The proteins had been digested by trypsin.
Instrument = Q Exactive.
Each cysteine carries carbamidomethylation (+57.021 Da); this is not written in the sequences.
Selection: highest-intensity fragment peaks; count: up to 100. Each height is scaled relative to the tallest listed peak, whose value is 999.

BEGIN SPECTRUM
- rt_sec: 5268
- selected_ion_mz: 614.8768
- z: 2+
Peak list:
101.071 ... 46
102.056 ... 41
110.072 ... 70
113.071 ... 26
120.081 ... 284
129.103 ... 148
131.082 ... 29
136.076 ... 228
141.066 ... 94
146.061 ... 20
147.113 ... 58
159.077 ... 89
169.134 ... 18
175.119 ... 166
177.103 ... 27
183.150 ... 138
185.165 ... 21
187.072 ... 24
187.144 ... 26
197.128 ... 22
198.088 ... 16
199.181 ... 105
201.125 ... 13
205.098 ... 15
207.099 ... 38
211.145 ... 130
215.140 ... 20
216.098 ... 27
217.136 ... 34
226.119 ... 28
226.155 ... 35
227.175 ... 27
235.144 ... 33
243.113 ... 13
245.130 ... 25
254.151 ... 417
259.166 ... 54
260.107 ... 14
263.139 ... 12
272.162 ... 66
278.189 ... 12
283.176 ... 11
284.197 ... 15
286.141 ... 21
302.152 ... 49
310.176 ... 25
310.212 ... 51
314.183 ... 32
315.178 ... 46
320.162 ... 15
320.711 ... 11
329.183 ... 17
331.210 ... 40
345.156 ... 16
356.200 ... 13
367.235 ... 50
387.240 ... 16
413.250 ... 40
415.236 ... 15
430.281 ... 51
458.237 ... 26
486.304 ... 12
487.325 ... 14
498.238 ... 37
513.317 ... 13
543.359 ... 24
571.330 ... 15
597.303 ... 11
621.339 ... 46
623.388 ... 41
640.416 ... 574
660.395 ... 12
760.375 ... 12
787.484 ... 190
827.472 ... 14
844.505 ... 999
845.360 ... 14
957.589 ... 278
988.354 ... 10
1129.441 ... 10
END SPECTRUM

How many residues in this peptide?
Residue count: 12.

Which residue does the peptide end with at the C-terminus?
R = arginine.

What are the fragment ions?
  175.119 y1 +R
  331.210 y3 +GV
  430.281 y4 +V
  543.359 y5 +I
  640.416 y6 +P
  320.711 y6^2
  787.484 y7 +F
  844.505 y8 +G
  957.589 y9 +I
  159.077 b2 +GT
  272.162 b3 +L
  314.183 y3-NH3
  413.250 y4-NH3
  623.388 y6-NH3
  827.472 y8-NH3
  141.066 b2-H2O
  254.151 b3-H2O
  367.235 b4-H2O
  571.330 b6-H2O
  131.082 a2
  177.103 int. GF-CO
  183.150 int. PI-CO
  187.144 int. TL-CO
  197.128 int. TL-H2O
  199.181 int. LI-CO
  205.098 int. GF
  211.145 int. PI
  215.140 int. TL
  217.136 int. FP-CO
  227.175 int. LI
  245.130 int. FP
  284.197 int. LIG
  302.152 int. GFP
  310.212 int. PIV
  415.236 int. IGFP
  120.081 Imm-F

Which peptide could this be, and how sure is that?
GTLIGFPIVGVR
Chance of being right: 99%
Competing matches: nothing close